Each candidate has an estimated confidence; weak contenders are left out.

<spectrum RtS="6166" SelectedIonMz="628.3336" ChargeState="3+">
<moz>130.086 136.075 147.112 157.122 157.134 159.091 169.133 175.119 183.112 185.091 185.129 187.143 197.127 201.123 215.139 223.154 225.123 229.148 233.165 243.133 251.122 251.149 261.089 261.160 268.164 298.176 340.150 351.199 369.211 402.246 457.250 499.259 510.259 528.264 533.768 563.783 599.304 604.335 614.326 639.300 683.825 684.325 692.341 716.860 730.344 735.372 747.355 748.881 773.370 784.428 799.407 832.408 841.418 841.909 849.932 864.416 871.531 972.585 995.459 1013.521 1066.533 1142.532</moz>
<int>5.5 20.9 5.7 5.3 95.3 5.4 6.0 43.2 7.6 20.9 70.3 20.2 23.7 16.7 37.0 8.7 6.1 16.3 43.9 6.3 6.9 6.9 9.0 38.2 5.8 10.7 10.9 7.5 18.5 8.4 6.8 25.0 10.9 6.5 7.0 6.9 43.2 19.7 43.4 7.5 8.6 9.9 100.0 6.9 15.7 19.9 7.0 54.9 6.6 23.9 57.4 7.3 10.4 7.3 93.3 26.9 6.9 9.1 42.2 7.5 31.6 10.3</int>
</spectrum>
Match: ALTTIWAEHLSEEARR
How sure: high
Other contenders: none found
Monoisotopic mass: 1881.9697 Da | Share of listed intensity explained: 59% | Backbone bonds with an ion: 8 of 15 | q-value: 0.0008 | Protein match: Large ribosomal subunit protein uL3 (rpl-3, P50880) | Order not fixed by the main ion series: A1-L2, H9-R15
Marked peaks: y1 +R at 175.119, y8++ at 499.259, y9++ +E at 563.783, y10++ +A at 599.304, y11++ +W at 692.341, y12++ +I at 748.881, y13++ +T at 799.407, y14++ +T at 849.932, b2 +AL at 185.129, y6-NH3 at 730.344, y11-NH3++ at 683.825, y14-NH3++ at 841.418, b3-H2O at 268.164, b4-H2O at 369.211, a2 at 157.134, int(LS-H2O) at 183.112, int(LT-CO) at 187.143, int(LT-H2O) at 197.127, int(LS) at 201.123, int(LT) at 215.139, int(HL-CO) at 223.154, int(HL) at 251.149, imm(W) at 159.091, y11-NH3++ isotope at 684.325
Probable second peptide in the scan: EIDIGIPDAVGR (2+, m/z 627.84): b2 at 243.133, y4 at 402.246, b5 at 528.264, y6 at 614.326, y8 at 784.428

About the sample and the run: The sample was taken from Caenorhabditis elegans. Experimental condition: material: whole animals, neuronal proteins labelled by TurboID; genotype: pan-neuronal pkc-1(A160E) gain of function; pan-neuronal TurboID; time: young adult; extract: streptavidin-enriched proteins, total peptides. Proteolysis: trypsin. Peptides were fragmented with HCD and the spectra were recorded on Q Exactive HF.